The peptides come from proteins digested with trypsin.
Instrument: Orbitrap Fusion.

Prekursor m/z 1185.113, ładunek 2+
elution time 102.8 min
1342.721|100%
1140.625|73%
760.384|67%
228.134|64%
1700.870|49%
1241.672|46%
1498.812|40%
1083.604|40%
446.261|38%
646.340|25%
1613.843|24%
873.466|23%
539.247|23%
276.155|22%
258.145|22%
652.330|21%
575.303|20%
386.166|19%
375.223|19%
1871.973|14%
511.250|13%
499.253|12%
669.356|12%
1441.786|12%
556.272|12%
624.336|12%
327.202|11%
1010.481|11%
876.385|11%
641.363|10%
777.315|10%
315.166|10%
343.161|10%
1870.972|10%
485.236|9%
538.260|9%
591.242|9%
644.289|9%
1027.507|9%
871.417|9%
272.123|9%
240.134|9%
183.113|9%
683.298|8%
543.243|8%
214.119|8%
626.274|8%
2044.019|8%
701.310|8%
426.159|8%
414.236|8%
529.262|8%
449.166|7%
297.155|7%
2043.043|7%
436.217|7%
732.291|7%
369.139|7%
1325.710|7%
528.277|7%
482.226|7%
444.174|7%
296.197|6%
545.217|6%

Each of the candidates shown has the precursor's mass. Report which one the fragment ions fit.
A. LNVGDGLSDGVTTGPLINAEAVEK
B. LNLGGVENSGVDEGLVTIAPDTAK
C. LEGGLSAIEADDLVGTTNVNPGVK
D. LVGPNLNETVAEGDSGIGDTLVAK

A fits best. A count of matched b and y ions gives 23 for A, 1 for B, 0 for C and 0 for D.

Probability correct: 99%
Identified fragments: 214.119 = internal-NV | 228.134 = b2 | 258.145 = y2-H2O | 272.123 = internal-VGD | 276.155 = y2 | 327.202 = b3 | 343.161 = internal-GDGL | 375.223 = y3 | 386.166 = internal-NVGD | 446.261 = y4 | 482.226 = b5-NH3 | 499.253 = b5 | 528.277 = a6 | 538.260 = b6-H2O | 539.247 = b6-NH3 | 556.272 = b6 | 575.303 = y5 | 641.363 = a7 | 646.340 = y6 | 652.330 = b7-NH3 | 669.356 = b7 | 760.384 = y7 | 871.417 = b9 | 873.466 = y8 | 1010.481 = b11-NH3 | 1027.507 = b11 | 1083.604 = y10 | 1140.625 = y11 | 1241.672 = y12 | 1342.721 = y13 | 1441.786 = y14 | 1498.812 = y15 | 1613.843 = y16 | 1700.870 = y17 | 1870.972 = y19 | 1871.973 = y19 iso1